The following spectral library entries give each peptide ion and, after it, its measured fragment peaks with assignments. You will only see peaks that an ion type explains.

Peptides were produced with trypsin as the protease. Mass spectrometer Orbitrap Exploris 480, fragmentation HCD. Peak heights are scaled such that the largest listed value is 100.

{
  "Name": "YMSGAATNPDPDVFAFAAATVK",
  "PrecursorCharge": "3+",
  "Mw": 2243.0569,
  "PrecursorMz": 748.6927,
  "data": [[120.081, 89, "immonium F"], [129.102, 5, "y1-H2O"], [136.076, 27, "immonium Y"], [147.113, 11, "y1"], [185.092, 13, "internal PD-CO"], [191.118, 14, "internal FA-CO"], [212.102, 6, "internal NP"], [213.087, 100, "internal PD"], [216.097, 10, "internal TN"], [219.113, 36, "internal FA"], [246.182, 5, "y2"], [267.116, 41, "a2"], [287.135, 8, "internal ATN"], [295.111, 16, "b2"], [312.155, 24, "internal PDV"], [327.130, 8, "internal NPD"], [347.229, 12, "y3"], [382.140, 4, "b3"], [418.266, 12, "y4"], [425.166, 13, "internal PDPD"], [459.223, 6, "internal PDVF"], [489.304, 22, "y5"], [510.200, 9, "b5"], [524.236, 7, "internal PDPDV"], [530.259, 5, "internal PDVFA"], [553.240, 5, "a6"], [560.340, 34, "y6"], [581.237, 12, "b6"], [618.834, 16, "y12++"], [664.277, 12, "b7-H2O"], [682.285, 11, "b7"], [707.409, 76, "y7"], [724.872, 5, "y14++"], [778.318, 9, "b8-H2O"], [779.305, 9, "b8-NH3"], [796.329, 29, "b8"], [925.514, 79, "y9"], [991.375, 4, "b10-NH3"], [1008.409, 27, "b10"], [1024.583, 15, "y10"], [1139.606, 10, "y11"], [1220.487, 23, "b12"], [1236.664, 60, "y12"], [1302.539, 4, "b13-NH3"], [1319.559, 15, "b13"], [1448.746, 9, "y14"]]
}
Reliability: firm, 99%